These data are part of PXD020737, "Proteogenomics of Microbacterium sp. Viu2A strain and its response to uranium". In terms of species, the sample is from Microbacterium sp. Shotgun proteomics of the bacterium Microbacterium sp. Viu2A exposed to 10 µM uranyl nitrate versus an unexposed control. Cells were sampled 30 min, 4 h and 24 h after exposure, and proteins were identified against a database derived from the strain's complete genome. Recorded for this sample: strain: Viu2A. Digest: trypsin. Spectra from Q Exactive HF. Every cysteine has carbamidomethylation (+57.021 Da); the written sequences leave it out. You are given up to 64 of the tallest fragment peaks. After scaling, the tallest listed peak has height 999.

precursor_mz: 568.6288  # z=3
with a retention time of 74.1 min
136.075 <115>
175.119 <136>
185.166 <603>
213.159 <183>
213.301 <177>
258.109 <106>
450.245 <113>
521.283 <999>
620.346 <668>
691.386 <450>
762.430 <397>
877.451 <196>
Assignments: y1 at 175.119, y3 at 450.245, y4 at 521.283, y5 at 620.346, y6 at 691.386, y7 at 762.430, y8 at 877.451, b2 at 213.159, a2 at 185.166, int ADA at 258.109
Top candidate: IVADAATNADAAVAQFR (confidence 99%)
Mods: none
Calculated monoisotopic mass: 1702.8638 Da
Cleavages seen: 8 of 16
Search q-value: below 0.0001
Protein match: Methionine--tRNA ligase (metG, A0AAD3X567)
Location: 396-412
Observed mass: 1702.865 Da
Residues whose order the peaks leave open: I1-V2, A3-A9, Q15-F16